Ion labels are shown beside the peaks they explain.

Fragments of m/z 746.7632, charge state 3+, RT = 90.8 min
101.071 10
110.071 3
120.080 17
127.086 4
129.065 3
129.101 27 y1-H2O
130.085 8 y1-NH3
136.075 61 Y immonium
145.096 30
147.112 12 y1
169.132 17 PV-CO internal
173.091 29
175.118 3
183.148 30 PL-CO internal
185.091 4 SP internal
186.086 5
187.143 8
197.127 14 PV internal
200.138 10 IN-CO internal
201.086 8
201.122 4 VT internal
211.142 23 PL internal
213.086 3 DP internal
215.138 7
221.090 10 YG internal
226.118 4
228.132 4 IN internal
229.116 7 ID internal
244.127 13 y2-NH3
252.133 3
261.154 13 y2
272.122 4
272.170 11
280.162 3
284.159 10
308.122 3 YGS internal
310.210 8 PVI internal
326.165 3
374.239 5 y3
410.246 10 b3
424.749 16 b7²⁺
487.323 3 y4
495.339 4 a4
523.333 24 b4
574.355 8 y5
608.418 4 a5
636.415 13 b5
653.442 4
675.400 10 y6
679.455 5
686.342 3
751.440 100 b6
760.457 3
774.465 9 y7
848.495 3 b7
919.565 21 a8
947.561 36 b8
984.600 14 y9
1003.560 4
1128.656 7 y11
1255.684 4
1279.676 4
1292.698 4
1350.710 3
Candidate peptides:
- [+57.0215]-RPVIIDPVYGSPLVTSLINK (prob. 0.70)

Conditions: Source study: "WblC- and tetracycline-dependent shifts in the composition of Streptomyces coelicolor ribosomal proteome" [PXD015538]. Species of origin: Streptomyces coelicolor A3(2). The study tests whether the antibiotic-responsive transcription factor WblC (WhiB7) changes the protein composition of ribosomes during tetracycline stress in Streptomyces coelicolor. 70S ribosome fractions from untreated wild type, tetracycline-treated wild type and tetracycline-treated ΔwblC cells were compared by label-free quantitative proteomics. Digestion of the proteins employed trypsin. Peptides were fragmented with HCD and the spectra were recorded on Q Exactive.